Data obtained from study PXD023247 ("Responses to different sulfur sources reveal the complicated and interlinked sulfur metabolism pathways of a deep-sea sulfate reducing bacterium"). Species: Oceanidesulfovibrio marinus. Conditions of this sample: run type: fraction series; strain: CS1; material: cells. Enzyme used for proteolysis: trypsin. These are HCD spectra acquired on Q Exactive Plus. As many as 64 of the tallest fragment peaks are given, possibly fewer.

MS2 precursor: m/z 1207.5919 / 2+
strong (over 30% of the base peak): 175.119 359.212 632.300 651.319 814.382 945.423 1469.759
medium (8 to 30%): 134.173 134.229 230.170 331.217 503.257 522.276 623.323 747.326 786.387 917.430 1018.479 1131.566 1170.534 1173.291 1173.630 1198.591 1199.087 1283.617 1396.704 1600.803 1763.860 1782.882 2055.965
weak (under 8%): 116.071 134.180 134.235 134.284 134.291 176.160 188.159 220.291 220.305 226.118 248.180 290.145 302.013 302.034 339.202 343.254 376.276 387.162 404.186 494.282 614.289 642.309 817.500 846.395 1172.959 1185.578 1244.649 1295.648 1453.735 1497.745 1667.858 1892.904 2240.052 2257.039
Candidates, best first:
- (tmt)-EYEYMPQLLTAVDEVNDR (99%)
Modifications: a TMT 6/10/11-plex tag on the N-terminus
Elemental formula: C103[13C]4H165N24[15N]O36S
Explained intensity: 86%
Bond coverage: 16 of 17
Neutral mass: 2413.169 Da
What each peak is:
m/z 175.119: y1
m/z 226.118: int. PQ
m/z 230.170: tag ion
m/z 290.145: y2
m/z 331.217: a1
m/z 339.202: int. PQL
m/z 359.212: b1
m/z 387.162: y3-NH3
m/z 404.186: y3
m/z 494.282: a2
m/z 503.257: y4
m/z 522.276: b2
m/z 614.289: y5-H2O
m/z 623.323: a3
m/z 632.300: y5
m/z 651.319: b3
m/z 747.326: y6
m/z 786.387: a4
m/z 814.382: b4
m/z 846.395: y7
m/z 917.430: y8
m/z 945.423: b5
m/z 1018.479: y9
m/z 1131.566: y10
m/z 1170.534: b7
m/z 1198.591: precursor-H2O++
m/z 1199.087: precursor-NH3++
m/z 1244.649: y11
m/z 1283.617: b8
m/z 1396.704: b9
m/z 1469.759: y13
m/z 1497.745: b10
m/z 1600.803: y14
m/z 1667.858: b12
m/z 1763.860: y15
m/z 1782.882: b13
m/z 1892.904: y16
m/z 2055.965: y17
m/z 2240.052: b17